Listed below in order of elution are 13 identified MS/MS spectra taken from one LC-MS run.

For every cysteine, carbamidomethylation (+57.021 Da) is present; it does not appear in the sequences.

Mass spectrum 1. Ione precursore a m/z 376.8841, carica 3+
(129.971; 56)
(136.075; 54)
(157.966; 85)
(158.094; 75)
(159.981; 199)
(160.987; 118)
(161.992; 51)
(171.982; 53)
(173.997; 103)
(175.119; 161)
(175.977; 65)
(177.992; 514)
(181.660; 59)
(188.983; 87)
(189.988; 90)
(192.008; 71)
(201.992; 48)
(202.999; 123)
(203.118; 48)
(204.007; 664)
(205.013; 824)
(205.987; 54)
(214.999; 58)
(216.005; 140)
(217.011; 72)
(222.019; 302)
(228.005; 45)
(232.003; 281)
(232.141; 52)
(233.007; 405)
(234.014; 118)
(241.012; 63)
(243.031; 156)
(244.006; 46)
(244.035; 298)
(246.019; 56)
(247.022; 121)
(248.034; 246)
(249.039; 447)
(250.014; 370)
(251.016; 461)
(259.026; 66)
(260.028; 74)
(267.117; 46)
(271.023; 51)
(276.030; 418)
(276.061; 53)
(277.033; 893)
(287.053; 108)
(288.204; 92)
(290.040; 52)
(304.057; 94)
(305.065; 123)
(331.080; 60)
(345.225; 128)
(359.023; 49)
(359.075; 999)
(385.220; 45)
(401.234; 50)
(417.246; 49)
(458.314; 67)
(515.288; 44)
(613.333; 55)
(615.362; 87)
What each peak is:
* 175.119 = y1
* 288.204 = y2
* 158.094 = y1-NH3
* 401.234 = y6(2+)
* 417.246 = y3
* 515.288 = y8(2+)
Sequence: VLDRIDELR
Match confidence: good

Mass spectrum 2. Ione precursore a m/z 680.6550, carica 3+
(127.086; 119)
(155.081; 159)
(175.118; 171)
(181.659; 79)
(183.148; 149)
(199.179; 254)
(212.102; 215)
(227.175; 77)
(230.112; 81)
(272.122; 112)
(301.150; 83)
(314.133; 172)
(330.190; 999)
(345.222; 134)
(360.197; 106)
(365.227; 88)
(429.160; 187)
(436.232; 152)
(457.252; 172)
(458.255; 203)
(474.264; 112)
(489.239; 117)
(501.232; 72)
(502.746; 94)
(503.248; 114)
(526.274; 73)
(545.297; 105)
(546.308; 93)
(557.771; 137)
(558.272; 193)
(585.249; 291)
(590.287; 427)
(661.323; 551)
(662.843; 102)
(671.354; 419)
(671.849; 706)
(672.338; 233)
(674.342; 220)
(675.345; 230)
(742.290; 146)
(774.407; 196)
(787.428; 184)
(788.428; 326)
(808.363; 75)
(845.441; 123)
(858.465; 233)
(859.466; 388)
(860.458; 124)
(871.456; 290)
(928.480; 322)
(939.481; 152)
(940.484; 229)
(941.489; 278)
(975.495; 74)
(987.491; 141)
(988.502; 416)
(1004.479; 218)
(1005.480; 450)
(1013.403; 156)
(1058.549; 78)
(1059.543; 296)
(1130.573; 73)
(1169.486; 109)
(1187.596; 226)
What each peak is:
* 661.323 = y6
* 590.287 = y5
* 928.480 = y9
* 585.249 = b6
* 871.456 = y8
* 774.407 = y7
* 429.160 = int(DPTD)
* 314.133 = int(DPT)
* 175.118 = y1
* 1013.403 = b10
* 436.232 = y8(2+)
* 489.239 = y4
* 272.122 = b3
* 1169.486 = b12
* 360.197 = y3
Sequence: VGDPTDPDTDVGPLATEQGR
Match confidence: firm
Probable second peptide in the scan: ATGAAEAIEAEGLR, charge 2, m/z 679.85; its peaks: b3 230.112, b4 301.150, y3 345.222, y4 474.264, b6 501.232, y6 674.342, y7 787.428, y8 858.465, y10 1058.549

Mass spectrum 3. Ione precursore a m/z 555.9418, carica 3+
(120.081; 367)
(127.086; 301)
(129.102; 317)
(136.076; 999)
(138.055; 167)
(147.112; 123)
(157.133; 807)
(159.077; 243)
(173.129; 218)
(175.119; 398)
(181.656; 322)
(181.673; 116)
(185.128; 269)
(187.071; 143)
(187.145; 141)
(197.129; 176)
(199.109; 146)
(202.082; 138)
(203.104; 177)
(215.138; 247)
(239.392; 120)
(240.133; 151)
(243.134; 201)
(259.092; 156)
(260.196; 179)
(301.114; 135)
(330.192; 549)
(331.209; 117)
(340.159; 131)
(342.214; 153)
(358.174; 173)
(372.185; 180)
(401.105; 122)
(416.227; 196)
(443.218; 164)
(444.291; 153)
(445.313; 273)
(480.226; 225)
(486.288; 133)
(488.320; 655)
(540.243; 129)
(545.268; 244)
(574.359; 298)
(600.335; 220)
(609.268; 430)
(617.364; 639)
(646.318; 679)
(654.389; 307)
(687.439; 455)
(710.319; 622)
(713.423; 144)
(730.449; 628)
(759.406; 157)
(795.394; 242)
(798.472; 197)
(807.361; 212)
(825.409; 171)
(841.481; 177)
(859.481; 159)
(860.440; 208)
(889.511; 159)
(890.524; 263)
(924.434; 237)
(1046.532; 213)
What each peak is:
* 646.318 = y6-CH4SO
* 710.319 = y6
* 609.268 = y5
* 175.119 = y1
* 545.268 = y5-CH4SO
* 159.077 = b2
* 924.434 = y8
* 480.226 = y4
* 416.227 = y4-CH4SO
* 372.185 = b4
* 825.409 = b9-H2O
* 759.406 = y7-CH4SO
* 240.133 = b3-H2O
* 540.243 = b6-H2O
Sequence: ASVNDAALTITESAM(ox)R
Match confidence: good

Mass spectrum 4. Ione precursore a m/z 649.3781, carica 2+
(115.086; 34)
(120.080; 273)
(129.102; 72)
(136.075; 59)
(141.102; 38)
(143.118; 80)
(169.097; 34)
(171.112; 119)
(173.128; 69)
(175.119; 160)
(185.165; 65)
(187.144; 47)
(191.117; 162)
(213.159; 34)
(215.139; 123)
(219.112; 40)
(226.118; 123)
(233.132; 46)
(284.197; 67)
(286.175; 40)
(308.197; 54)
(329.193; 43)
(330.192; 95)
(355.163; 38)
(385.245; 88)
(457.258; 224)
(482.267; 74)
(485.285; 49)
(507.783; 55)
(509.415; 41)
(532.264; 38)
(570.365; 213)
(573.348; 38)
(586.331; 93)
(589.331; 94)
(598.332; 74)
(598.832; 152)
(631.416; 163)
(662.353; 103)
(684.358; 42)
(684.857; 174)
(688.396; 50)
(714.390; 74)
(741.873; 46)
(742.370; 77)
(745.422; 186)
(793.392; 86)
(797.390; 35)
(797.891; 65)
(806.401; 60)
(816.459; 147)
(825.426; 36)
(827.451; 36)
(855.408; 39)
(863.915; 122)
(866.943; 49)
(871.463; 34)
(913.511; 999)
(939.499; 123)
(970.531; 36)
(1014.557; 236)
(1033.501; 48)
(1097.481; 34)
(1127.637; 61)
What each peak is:
* 913.511 = y9
* 1014.557 = y10
* 457.258 = y9(2+)
* 745.422 = y7
* 175.119 = y1
* 816.459 = y8
* 226.118 = int(PAG)
* 215.139 = int(IT)
* 171.112 = b2
* 589.331 = y5
* 385.245 = b4
* 143.118 = a2
* 284.197 = b3
* 1127.637 = y11
* 507.783 = y10(2+)
* 688.396 = y6
* 187.144 = int(IT-CO)
* 286.175 = int(AIT)
* 141.102 = int(PA-CO)
* 169.097 = int(PA)
Sequence: VAITPAGVAELTR
Match confidence: firm
Probable second peptide in the scan: VLPPLPQEMPQQTGVGPR, charge 3, m/z 648.68; its peaks: b2 213.159, y3 329.193, y5 485.285, y6 586.331, y7 714.390, y9 939.499

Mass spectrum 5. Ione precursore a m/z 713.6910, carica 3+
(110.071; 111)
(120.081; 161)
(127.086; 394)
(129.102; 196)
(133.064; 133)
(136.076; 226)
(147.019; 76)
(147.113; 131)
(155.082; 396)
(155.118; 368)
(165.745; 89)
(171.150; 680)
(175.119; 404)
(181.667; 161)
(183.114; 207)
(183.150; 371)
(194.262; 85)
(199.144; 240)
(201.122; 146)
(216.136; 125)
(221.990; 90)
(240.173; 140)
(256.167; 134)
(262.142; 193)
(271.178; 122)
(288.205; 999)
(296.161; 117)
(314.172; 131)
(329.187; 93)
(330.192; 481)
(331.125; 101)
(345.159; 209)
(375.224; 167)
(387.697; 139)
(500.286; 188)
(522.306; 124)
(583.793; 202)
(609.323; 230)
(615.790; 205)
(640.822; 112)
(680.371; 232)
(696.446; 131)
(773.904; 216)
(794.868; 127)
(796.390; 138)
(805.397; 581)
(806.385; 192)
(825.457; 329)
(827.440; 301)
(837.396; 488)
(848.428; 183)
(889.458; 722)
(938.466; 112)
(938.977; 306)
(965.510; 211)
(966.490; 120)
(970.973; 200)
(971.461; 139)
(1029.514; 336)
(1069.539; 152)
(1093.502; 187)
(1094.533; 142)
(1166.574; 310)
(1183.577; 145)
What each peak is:
* 288.205 = y2
* 889.458 = y7
* 171.150 = a2
* 805.397 = y15-CH4SO(2+)
* 837.396 = y15(2+)
* 175.119 = y1
* 1029.514 = y9-CH4SO
* 825.457 = y7-CH4SO
* 1166.574 = y10-CH4SO
* 938.977 = y18-CH4SO(2+)
* 199.144 = b2
* 615.790 = y10(2+)
* 583.793 = y10-CH4SO(2+)
* 970.973 = y18(2+)
* 500.286 = y4
* 1093.502 = y9
* 256.167 = b3
* 271.178 = y2-NH3
* 110.071 = Imm-H
* 331.125 = int(SGAD)
* 329.187 = int(ISGA)
Sequence: VVGPISGADLHGM(ox)LEM(ox)PDLR
Match confidence: good

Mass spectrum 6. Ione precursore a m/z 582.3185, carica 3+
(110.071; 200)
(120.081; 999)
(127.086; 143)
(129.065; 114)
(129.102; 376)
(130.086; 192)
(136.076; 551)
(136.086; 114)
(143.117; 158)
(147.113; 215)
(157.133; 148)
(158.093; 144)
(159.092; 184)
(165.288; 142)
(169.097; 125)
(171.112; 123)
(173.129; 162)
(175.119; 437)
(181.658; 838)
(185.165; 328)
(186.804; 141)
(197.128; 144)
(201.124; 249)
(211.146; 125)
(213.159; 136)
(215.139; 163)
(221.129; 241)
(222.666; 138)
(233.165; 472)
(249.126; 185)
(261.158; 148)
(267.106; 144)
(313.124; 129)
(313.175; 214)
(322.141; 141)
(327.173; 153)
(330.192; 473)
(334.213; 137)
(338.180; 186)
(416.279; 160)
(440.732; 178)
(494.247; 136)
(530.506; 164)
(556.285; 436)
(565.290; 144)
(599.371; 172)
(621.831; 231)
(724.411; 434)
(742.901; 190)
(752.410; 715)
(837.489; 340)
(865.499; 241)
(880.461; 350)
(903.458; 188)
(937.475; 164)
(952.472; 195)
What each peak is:
* 752.410 = b8
* 136.076 = Imm-Y
* 556.285 = b6
* 724.411 = a8
* 129.102 = y1-H2O
* 880.461 = y8
* 865.499 = b9
* 147.113 = y1
* 313.175 = y5(2+)
* 130.086 = y1-NH3
* 440.732 = y8(2+)
* 327.173 = b7(2+)
* 322.141 = int(SAY)
Sequence: DRGIGGPVIPASAYLMK
Match confidence: good

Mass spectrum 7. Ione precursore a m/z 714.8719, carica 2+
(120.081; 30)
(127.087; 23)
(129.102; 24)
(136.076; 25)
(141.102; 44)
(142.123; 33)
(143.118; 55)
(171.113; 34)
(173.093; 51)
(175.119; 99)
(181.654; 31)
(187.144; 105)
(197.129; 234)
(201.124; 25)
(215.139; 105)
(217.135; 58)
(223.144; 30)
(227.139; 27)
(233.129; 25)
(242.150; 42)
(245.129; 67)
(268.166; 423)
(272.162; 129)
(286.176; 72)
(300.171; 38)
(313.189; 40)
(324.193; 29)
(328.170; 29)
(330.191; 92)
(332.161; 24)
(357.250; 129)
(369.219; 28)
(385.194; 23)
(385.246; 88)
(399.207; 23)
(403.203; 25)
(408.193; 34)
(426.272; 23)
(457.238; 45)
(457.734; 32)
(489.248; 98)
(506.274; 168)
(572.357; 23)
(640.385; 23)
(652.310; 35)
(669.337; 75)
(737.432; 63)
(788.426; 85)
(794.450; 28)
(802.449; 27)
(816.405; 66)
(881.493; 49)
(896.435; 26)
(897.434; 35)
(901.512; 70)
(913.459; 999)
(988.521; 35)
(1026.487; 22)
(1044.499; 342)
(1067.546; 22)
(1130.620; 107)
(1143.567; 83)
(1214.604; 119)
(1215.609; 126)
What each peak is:
* 913.459 = y7
* 268.166 = b3-H2O
* 1044.499 = y8
* 197.129 = b2-H2O
* 506.274 = y4
* 272.162 = int(TAV)
* 357.250 = a4
* 1215.609 = y10+i
* 1214.604 = y10
* 187.144 = a2
* 215.139 = b2
* 175.119 = y1
* 489.248 = y4-NH3
* 385.246 = b4
* 1143.567 = y9
* 669.337 = y5
* 286.176 = b3
* 245.129 = int(PF)
* 816.405 = y6
* 217.135 = int(PF-CO)
* 173.093 = int(TA)
* 652.310 = y5-NH3
* 408.193 = int(PFY)
* 120.081 = Imm-F
* 328.170 = int(VMP)
* 896.435 = y7-NH3
* 403.203 = int(TAVM)
* 136.076 = Imm-Y
* 332.161 = int(PYA)
* 399.207 = int(AVMP)
Sequence: ITAVMPFYPYAR
Match confidence: firm
Probable second peptide in the scan: GLAALIPTGPADGESGPPTLGPR, charge 3, m/z 715.38; its peaks: b2 171.113, b3 242.150, b4 313.189, b5 426.272, y7 737.432, y8 794.450, y11 1067.546

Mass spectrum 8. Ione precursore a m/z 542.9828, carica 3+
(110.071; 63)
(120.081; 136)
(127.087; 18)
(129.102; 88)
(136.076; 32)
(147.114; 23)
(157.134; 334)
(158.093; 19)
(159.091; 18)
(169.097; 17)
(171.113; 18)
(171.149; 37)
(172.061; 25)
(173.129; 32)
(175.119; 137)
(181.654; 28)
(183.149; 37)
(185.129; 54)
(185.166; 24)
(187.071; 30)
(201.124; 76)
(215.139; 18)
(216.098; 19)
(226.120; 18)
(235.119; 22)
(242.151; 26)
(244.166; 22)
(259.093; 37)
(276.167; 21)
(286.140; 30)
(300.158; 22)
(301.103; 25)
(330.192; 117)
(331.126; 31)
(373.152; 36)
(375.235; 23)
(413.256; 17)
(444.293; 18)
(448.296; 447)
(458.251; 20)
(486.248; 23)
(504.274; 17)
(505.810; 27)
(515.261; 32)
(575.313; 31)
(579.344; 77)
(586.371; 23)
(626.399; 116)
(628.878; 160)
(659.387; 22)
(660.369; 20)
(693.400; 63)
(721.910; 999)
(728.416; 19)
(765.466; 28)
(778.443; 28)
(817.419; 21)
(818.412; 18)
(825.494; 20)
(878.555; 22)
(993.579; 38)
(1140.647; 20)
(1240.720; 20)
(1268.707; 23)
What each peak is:
* 721.910 = y13(2+)
* 448.296 = y8(2+)
* 157.134 = a2
* 628.878 = y11(2+)
* 175.119 = y1
* 120.081 = Imm-F
* 626.399 = y6
* 579.344 = y10(2+)
* 693.400 = y12(2+)
* 185.129 = b2
* 993.579 = y9-NH3
* 286.140 = int(GEV)
* 187.071 = int(GE)
* 505.810 = y9(2+)
* 242.151 = b3
* 878.555 = y8-NH3
* 300.158 = int(IGE)
* 1140.647 = y10-NH3
* 158.093 = y1-NH3
* 226.120 = int(PGA)
* 171.113 = int(IG)
Sequence: AIGEVFDLRPGAIIR
Match confidence: firm

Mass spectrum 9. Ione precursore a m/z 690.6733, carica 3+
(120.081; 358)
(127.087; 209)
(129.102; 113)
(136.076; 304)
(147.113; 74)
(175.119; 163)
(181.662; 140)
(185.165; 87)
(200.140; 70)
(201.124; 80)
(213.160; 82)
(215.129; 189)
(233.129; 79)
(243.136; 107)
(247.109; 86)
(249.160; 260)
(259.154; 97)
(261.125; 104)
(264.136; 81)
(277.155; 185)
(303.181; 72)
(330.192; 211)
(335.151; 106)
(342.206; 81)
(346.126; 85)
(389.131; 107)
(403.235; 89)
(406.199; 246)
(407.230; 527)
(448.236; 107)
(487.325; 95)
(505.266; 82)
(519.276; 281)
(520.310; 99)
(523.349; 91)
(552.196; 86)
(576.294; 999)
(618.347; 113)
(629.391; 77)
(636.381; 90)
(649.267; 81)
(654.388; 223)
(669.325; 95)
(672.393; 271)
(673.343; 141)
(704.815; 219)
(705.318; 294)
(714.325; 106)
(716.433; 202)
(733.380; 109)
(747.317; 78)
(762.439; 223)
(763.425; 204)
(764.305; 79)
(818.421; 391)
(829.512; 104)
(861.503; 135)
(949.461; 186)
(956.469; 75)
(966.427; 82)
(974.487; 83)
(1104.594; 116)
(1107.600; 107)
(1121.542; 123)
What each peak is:
* 576.294 = y5
* 818.421 = y7
* 120.081 = Imm-F
* 136.076 = Imm-Y
* 519.276 = b4
* 249.160 = a2
* 406.199 = b3
* 949.461 = y8
* 277.155 = b2
* 175.119 = y1
* 1121.542 = b10
* 618.347 = b5
* 733.380 = b6
* 243.136 = int(EL)
* 448.236 = y3
* 335.151 = y2
* 669.325 = y12(2+)
* 185.165 = int(LV-CO)
* 974.487 = b9
* 505.266 = int(YELV)
* 213.160 = int(LV)
* 649.267 = int(PGSFME)
* 342.206 = int(ELV)
* 956.469 = b9-H2O
Sequence: IYELVDPGSFMEIGALCR
Match confidence: firm

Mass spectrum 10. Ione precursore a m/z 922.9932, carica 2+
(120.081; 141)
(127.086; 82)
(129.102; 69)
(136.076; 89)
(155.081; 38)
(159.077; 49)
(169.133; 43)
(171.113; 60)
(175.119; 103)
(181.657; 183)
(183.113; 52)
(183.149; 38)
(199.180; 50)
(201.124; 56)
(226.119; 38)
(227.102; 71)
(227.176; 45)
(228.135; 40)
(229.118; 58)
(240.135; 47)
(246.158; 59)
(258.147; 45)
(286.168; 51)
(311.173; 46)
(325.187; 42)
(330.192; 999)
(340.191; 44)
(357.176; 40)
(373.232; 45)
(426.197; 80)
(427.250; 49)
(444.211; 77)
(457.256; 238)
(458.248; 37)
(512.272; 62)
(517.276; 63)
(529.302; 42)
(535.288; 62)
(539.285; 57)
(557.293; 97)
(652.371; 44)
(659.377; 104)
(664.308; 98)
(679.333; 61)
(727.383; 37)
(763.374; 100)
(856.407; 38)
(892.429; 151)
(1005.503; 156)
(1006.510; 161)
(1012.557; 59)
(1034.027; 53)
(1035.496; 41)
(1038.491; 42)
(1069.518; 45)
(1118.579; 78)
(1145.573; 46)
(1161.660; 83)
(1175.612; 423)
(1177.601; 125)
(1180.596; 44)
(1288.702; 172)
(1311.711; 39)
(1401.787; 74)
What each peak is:
* 1175.612 = y10
* 1288.702 = y11
* 1006.510 = y8+i
* 1005.503 = y8
* 892.429 = y7
* 175.119 = y1
* 763.374 = y6
* 664.308 = y5
* 557.293 = b6
* 426.197 = b5-H2O
* 1118.579 = y9
* 444.211 = b5
* 1401.787 = y12
* 171.113 = b2
* 539.285 = b6-H2O
* 240.135 = b3-H2O
* 311.173 = b4-H2O
* 258.147 = b3
* 652.371 = b7-H2O
* 529.302 = a6
Sequence: IGSADLLGLLEVTEVCR
Match confidence: firm

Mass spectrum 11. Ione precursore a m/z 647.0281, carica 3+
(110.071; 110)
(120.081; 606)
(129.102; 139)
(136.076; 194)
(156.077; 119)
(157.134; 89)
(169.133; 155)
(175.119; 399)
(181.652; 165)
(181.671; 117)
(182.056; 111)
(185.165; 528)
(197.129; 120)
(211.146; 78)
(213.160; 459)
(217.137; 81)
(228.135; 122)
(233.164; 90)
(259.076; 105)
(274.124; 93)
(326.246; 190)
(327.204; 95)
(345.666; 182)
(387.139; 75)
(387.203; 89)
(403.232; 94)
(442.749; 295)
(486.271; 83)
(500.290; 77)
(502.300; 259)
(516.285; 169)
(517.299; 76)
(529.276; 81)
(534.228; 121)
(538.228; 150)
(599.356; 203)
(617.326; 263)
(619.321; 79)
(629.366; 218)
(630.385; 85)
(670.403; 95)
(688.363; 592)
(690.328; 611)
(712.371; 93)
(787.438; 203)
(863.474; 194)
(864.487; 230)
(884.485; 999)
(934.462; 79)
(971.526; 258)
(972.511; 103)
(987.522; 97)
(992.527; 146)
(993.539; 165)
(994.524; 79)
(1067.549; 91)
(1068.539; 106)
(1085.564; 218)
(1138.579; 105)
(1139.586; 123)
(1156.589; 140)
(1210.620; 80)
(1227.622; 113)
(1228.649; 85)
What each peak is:
* 884.485 = y8
* 688.363 = y6
* 185.165 = a2
* 213.160 = b2
* 175.119 = y1
* 442.749 = y8(2+)
* 617.326 = y5
* 502.300 = y4
* 971.526 = y9
* 1085.564 = y10
* 599.356 = b6
* 787.438 = y7
* 326.246 = b3
* 169.133 = int(PV-CO)
* 1156.589 = y11
* 1139.586 = y11-NH3
* 197.129 = int(PV)
* 1227.622 = y12
* 1068.539 = y10-NH3
* 1138.579 = y11-H2O
* 327.204 = int(AALA)
* 403.232 = y3
* 274.124 = int(MAA)
* 1067.549 = y10-H2O
* 1210.620 = y12-NH3
Sequence: VLLMAALAANSPVADVIDR
Match confidence: firm

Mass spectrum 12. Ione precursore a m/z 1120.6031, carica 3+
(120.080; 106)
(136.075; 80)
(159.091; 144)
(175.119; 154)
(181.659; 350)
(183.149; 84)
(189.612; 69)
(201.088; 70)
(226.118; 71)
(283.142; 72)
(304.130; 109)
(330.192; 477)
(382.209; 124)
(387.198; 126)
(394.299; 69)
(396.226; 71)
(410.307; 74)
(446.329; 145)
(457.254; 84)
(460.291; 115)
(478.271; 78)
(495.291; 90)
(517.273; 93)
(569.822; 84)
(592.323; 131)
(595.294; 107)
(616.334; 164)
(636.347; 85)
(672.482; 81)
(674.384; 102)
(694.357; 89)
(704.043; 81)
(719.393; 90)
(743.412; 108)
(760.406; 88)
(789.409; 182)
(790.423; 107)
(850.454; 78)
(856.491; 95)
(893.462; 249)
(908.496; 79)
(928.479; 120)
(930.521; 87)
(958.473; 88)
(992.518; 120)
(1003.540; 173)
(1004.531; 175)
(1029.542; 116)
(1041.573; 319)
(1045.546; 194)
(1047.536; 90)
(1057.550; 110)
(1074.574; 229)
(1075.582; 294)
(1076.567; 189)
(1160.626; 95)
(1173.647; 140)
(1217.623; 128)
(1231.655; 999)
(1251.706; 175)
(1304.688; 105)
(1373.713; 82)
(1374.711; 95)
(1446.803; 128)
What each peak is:
* 1231.655 = y13
* 1041.573 = b10
* 893.462 = y9
* 1045.546 = y11-H2O
* 1251.706 = b12
* 616.334 = y13(2+)
* 175.119 = y1
* 159.091 = Imm-W
* 387.198 = y3
* 382.209 = int(PQGV)
* 992.518 = y10
* 743.412 = b7
* 595.294 = y5
* 120.080 = Imm-F
* 856.491 = b8
* 495.291 = b5
* 694.357 = y6
* 183.149 = a2
* 1373.713 = y27-H2O(2+)
* 136.075 = Imm-Y
* 478.271 = b5-NH3
* 283.142 = int(PQG)
* 396.226 = b4
Sequence: LPQGVTFIGQPLWGSIGYTLPAAVGAAVAHPDR
Match confidence: good

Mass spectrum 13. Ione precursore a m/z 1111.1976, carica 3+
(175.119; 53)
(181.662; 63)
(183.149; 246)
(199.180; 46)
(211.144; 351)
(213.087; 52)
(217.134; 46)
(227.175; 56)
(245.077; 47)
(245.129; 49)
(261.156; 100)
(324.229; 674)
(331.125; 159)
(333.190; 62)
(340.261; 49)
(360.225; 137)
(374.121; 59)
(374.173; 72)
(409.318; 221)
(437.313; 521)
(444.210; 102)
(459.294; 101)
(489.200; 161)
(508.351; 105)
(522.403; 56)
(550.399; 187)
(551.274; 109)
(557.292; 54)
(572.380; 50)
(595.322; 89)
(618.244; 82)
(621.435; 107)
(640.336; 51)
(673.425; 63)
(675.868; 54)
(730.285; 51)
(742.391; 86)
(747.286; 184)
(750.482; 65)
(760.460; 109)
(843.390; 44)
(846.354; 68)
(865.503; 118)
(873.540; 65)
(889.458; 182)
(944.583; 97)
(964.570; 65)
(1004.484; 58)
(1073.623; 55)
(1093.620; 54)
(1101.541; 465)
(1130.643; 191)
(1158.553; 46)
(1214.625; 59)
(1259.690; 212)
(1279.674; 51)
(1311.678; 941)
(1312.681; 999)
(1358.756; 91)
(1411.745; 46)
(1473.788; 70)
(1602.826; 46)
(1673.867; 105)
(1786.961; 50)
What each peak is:
* 1312.681 = y11+i
* 1311.678 = y11
* 1101.541 = y9
* 747.286 = int(PFEDEE)
* 889.458 = y7
* 489.200 = int(PFED)
* 331.125 = b3
* 551.274 = y9(2+)
* 444.210 = b4
* 595.322 = y5
* 742.391 = y6
* 618.244 = int(PFEDE)
* 374.173 = int(PFE)
* 333.190 = y3
* 374.121 = int(EDE)
* 1214.625 = y10
* 1004.484 = y8
* 557.292 = b5
* 175.119 = y1
* 640.336 = b6-H2O
* 1158.553 = b11-NH3
Sequence: SQDLLTANGFQPFEDEEVPLPDFFYVSAR
Match confidence: good

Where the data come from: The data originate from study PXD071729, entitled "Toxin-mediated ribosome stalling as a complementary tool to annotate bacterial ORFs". The sample was obtained from Mycobacterium tuberculosis H37Rv. The protease used was trypsin. Mass spectrometer used: Orbitrap Eclipse.